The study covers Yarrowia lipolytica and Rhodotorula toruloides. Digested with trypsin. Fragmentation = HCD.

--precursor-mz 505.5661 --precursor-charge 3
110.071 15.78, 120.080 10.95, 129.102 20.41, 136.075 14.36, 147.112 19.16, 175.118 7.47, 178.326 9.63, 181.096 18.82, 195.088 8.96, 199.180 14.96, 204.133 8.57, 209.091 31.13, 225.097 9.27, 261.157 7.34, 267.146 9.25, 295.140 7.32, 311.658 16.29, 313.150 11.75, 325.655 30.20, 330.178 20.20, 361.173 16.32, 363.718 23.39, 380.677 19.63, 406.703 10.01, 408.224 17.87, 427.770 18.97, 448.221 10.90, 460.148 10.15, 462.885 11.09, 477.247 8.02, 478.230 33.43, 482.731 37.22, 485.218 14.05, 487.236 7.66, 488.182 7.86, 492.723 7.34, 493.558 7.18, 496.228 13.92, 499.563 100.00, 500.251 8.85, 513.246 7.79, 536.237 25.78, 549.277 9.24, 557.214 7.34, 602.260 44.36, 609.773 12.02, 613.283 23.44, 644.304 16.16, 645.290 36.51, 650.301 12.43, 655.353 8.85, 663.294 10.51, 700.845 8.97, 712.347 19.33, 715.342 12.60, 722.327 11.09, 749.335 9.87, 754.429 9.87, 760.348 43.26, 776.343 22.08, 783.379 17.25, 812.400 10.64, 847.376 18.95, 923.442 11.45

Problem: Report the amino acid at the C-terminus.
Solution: Arginine [R].

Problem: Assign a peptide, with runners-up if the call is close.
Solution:
1) QPAFSHAYQYM(+15.99)R (almost certain)

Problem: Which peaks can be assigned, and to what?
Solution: [(499.563, "precursor-H2O(3+)"), (645.290, "y10(2+)"), (209.091, "b2-NH3"), (325.655, "b6-H2O(2+)"), (536.237, "y8(2+)"), (613.283, "y4"), (776.343, "y5"), (712.347, "y5-CH4SO"), (847.376, "y6"), (783.379, "y6-CH4SO"), (361.173, "b7-H2O(2+)"), (110.071, "H immonium"), (136.075, "Y immonium"), (485.218, "y3"), (650.301, "b6-H2O"), (609.773, "y9(2+)"), (722.327, "b7-NH3"), (120.080, "F immonium"), (549.277, "y4-CH4SO"), (513.246, "b5-H2O"), (175.118, "y1"), (492.723, "y7(2+)")]
Another precursor seems to contribute: LLYHQVPSEQDGK (3+, m/z 505.26): y1 147.112, y2 204.133, b5 655.353, y6 663.294, b6 754.429, y7 760.348